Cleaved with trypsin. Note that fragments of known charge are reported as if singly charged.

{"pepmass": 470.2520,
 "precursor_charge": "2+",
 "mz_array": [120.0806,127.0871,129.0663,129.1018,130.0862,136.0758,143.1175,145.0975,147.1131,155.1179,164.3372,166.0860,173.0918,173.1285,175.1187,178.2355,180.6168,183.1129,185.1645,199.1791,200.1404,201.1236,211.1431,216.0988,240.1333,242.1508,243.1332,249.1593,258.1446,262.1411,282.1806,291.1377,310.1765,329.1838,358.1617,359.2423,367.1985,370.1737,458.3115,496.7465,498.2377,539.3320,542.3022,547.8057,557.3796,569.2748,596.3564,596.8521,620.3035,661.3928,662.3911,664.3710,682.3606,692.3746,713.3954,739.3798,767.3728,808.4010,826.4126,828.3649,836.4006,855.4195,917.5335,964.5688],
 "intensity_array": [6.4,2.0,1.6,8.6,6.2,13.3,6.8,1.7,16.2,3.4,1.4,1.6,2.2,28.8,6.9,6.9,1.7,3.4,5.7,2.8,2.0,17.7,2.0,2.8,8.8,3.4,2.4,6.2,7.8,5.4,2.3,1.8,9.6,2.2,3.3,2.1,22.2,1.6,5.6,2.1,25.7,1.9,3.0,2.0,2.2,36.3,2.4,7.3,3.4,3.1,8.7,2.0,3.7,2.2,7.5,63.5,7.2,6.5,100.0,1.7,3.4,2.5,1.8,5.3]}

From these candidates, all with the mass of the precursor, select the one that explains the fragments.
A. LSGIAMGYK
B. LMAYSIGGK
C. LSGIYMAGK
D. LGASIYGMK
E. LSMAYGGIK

Answer: A (LSGIAMGYK).

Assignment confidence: very strong, 99%
Peak assignments:
129.1018 y1-H2O
130.0862 y1-NH3
136.0758 Imm-Y
147.1131 y1
173.1285 a2
183.1129 b2-H2O
201.1236 b2
240.1333 b3-H2O
242.1508 internal-GIA
258.1446 b3
310.1765 y2
329.1838 internal-SGIA
367.1985 y3
498.2377 y4
569.2748 y5
682.3606 y6
739.3798 y7
808.4010 y8-H2O
826.4126 y8